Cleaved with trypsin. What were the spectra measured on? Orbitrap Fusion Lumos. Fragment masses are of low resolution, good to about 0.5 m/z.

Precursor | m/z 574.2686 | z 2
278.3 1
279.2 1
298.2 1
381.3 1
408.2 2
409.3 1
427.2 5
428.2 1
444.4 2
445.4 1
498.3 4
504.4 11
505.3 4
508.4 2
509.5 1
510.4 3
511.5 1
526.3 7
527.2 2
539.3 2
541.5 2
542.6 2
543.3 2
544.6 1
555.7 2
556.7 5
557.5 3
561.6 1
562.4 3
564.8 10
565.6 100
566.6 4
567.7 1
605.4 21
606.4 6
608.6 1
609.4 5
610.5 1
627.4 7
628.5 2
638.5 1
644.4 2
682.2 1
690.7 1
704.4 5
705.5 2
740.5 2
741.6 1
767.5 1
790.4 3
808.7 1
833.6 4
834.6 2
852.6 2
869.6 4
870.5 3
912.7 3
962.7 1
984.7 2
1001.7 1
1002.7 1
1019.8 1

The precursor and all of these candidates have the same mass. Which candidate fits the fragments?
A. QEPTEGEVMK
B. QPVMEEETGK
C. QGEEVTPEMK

Candidate C. Matches (b and y ions) = 6 for A, 3 for B and 14 for C.

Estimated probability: 99%
Labelled peaks: b4-NH3+ 427.2, b4-NH3+ M+1 428.2, y4+ 504.4, y4+ M+1 505.3, y9++ 510.4, b5-NH3+ 526.3, b5-NH3+ M+1 527.2, p-H2O++ 565.6, y5+ 605.4, y5+ M+1 606.4, b6-NH3+ 627.4, b6-NH3+ M+1 628.5, y6+ 704.4, y6+ M+1 705.5, y7+ 833.6, y7+ M+1 834.6, b8+ 870.5